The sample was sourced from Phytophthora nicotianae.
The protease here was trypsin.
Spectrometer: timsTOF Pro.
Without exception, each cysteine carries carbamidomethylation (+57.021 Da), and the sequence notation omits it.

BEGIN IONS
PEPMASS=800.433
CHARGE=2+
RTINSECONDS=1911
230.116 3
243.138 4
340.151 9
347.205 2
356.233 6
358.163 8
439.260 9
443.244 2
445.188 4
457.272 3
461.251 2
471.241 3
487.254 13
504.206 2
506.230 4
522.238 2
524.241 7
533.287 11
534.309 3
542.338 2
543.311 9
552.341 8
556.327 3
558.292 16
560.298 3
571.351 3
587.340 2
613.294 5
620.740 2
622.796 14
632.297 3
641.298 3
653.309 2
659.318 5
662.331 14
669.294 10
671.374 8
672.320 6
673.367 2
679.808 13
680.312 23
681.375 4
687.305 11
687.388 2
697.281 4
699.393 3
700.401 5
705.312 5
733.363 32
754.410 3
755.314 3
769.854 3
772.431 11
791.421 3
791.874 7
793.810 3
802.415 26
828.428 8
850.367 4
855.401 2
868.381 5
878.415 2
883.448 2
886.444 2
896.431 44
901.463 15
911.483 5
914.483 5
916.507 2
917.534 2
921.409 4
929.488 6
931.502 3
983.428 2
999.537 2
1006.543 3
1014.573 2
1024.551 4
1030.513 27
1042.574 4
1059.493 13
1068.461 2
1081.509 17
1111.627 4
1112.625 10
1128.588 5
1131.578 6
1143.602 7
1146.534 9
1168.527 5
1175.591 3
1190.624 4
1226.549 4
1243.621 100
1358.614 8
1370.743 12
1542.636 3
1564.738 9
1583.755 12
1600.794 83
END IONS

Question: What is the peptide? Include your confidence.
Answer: ELLTIEETIAKEPN
How sure: high

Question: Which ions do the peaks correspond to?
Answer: 230.116 -> y2, 487.254 -> y4, 558.292 -> y5, 671.374 -> y6, 772.431 -> y7, 901.463 -> y8, 1030.513 -> y9, 1143.602 -> y10, 243.138 -> b2, 457.272 -> b4, 699.393 -> b6, 828.428 -> b7, 929.488 -> b8, 1042.574 -> b9, 1370.743 -> b12, 754.410 -> y7-H2O, 883.448 -> y8-H2O, 439.260 -> b4-H2O, 552.341 -> b5-H2O, 681.375 -> b6-H2O, 911.483 -> b8-H2O, 1024.551 -> b9-H2O, 1014.573 -> a9, 791.421 -> p-H2O 2+

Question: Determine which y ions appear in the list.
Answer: y2, y4, y5, y6, y7, y8, y9 and y10.

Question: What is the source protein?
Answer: ATP synthase F1, delta subunit (AM587_10004039, W2HKT2), residues 76 to 89.

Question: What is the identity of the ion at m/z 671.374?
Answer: m/z 671.374 corresponds to y6, i.e. the last 6 residues (IAKEPN), charge 1+.

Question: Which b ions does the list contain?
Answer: b2, b4, b6, b7, b8, b9 and b12.